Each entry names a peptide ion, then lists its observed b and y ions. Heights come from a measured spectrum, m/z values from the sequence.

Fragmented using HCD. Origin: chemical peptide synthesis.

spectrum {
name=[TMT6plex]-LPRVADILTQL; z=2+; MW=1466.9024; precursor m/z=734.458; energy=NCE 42
M/Z;I;ion
1208.7565;1;b9+
1125.6626;3;y10+
1107.7087;3;b8+
994.6247;7;b7+
881.5406;31;b6+
766.5137;1;b5+
668.9111;3;b10++
604.8818;5;b9++
554.3580;12;b8++
497.8160;13;b7++
441.2740;100;b6++
383.7605;2;b5++
343.2543;15;b1+
260.1605;3;y2+
132.1019;3;y1+
}

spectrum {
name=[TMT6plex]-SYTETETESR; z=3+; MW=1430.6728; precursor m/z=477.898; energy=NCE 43
M/Z;I;ion
952.4218;2;y8+
851.3741;7;y7+
722.3315;34;y6+
710.3558;5;b4+
621.2839;19;y5+
581.3132;16;b3+
492.2412;40;y4+
480.2656;100;b2+
391.1936;12;y3+
262.1510;45;y2+
175.1190;24;y1+
}

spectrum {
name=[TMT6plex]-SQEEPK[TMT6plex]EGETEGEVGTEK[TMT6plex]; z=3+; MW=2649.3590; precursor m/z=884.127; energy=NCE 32
M/Z;I;ion
1364.6743;16;y11+
1178.6102;19;y9+
1138.0525;15;b17++
1103.5599;11;y16++
1077.5625;16;y8+
1073.5312;7;b16++
1039.0387;16;y15++
994.4966;36;b14++
974.5174;93;y14++
948.5200;58;y7+
944.9625;82;b13++
891.4985;15;y6+
880.4412;25;b12++
851.9304;100;b11++
787.4091;29;b10++
762.4559;45;y5+
736.8853;77;b9++
703.3460;90;b4+
672.3640;10;b8++
663.3875;92;y4+
643.8533;82;b7++
606.3660;22;y3+
579.3320;33;b6++
574.3034;49;b3+
505.3183;19;y2+
445.2608;19;b2+
376.2757;81;y1+
317.2022;27;b1+
}

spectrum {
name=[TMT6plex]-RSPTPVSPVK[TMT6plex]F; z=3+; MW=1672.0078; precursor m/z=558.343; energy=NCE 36
M/Z;I;ion
1200.7190;2;y9+
1150.6782;4;b9+
1002.6185;13;y7+
954.5570;14;b7+
905.5658;12;y6+
867.5250;12;b6+
806.4974;70;y5+
768.4565;4;b5+
719.4653;100;y4+
671.4038;15;b4+
622.4125;28;y3+
575.8427;8;b9++
552.3367;10;y8++
526.3085;7;b8++
523.3442;69;y2+
477.7821;32;b7++
473.3033;4;b2+
434.2661;31;b6++
403.7523;3;y5++
386.2713;9;b1+
384.7319;13;b5++
360.2363;16;y4++
336.2055;14;b4++
237.1553;7;b2++
193.6393;3;b1++
166.0863;3;y1+
}

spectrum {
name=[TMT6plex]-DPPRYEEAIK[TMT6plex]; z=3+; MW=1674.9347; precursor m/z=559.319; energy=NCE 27
M/Z;I;ion
689.4395;3;y4+
666.3797;100;y9++
594.2983;1;b8++
569.3269;1;y7++
494.2585;5;b6++
489.3598;3;y2+
376.2757;5;y1+
348.2055;4;b4++
345.1971;75;b1+
}

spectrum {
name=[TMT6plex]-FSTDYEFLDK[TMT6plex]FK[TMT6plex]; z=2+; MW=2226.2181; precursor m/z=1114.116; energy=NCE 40
M/Z;I;ion
1547.8873;9;y8+
1347.6306;29;b9+
1255.7815;9;y6+
1119.5197;21;b7+
1108.7130;8;y5+
995.6290;22;y4+
972.4512;45;b6+
880.6021;60;y3+
843.4086;14;b5+
680.3453;100;b4+
565.3184;8;b3+
523.3442;28;y2+
464.2707;25;b2+
377.2386;38;b1+
376.2757;47;y1+
}

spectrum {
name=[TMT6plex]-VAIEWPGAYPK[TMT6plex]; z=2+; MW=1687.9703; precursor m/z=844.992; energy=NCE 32
M/Z;I;ion
1360.7462;8;y10+
1289.7091;5;y9+
1216.6564;15;b9+
1176.6251;10;y8+
1053.5930;12;b8+
1047.5825;20;y7+
982.5559;4;b7+
925.5345;2;b6+
861.5032;83;y6+
828.4817;48;b5+
764.4504;9;y5+
707.4290;5;y4+
642.4024;80;b4+
636.3918;17;y3+
524.2949;2;y7++
513.3598;31;b3+
473.3285;100;y2+
431.2552;2;y6++
400.2757;37;b2+
376.2757;7;y1+
329.2386;29;b1+
}

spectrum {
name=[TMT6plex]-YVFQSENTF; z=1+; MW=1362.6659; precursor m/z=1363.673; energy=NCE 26
M/Z;I;ion
1198.5941;90;b8+
1097.5465;73;b7+
983.5035;87;b6+
971.4469;4;y8+
872.3785;8;y7+
854.4610;46;b5+
767.4290;100;b4+
639.3704;61;b3+
492.3019;58;b2+
393.2336;31;b1+
}

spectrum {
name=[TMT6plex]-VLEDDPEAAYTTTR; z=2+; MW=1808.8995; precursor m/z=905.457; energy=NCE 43
M/Z;I;ion
1169.5887;3;b9+
1124.5219;4;y10+
1098.5516;5;b8+
1027.5145;11;b7+
1009.4949;100;y9+
912.4421;2;y8+
898.4719;3;b6+
801.4192;93;b5+
783.3995;34;y7+
712.3624;5;y6+
686.3922;31;b4+
641.3253;6;y5+
571.3653;17;b3+
505.2511;3;y9++
478.2620;9;y4+
442.3227;31;b2+
377.2143;11;y3+
329.2386;88;b1+
276.1666;15;y2+
175.1190;48;y1+
}

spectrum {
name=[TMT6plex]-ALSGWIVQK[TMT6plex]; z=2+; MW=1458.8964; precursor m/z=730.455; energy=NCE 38
M/Z;I;ion
1159.7036;19;y8+
1084.6353;15;b8+
1046.6196;31;y7+
959.5876;20;y6+
956.5767;31;b7+
902.5661;12;y5+
857.5082;65;b6+
744.4242;84;b5+
603.4027;74;y3+
558.3448;49;b4+
504.3343;71;y2+
501.3234;33;b3+
414.2914;64;b2+
376.2757;100;y1+
301.2073;96;b1+
}

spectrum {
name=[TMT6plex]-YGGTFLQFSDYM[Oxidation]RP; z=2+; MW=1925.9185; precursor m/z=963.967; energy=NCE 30
M/Z;I;ion
1534.6995;10;y13+
1345.6626;100;b10+
1230.6356;12;b9+
1143.6036;22;b8+
1059.4564;10;y8+
996.5352;61;b7+
906.4349;33;b13++
868.4766;50;b6+
784.3294;8;y6+
755.3926;40;b5+
608.3242;28;b4+
582.2704;78;y4+
507.2765;16;b3+
450.2550;22;b2+
393.2336;55;b1+
272.1717;9;y2+
116.0706;6;y1+
}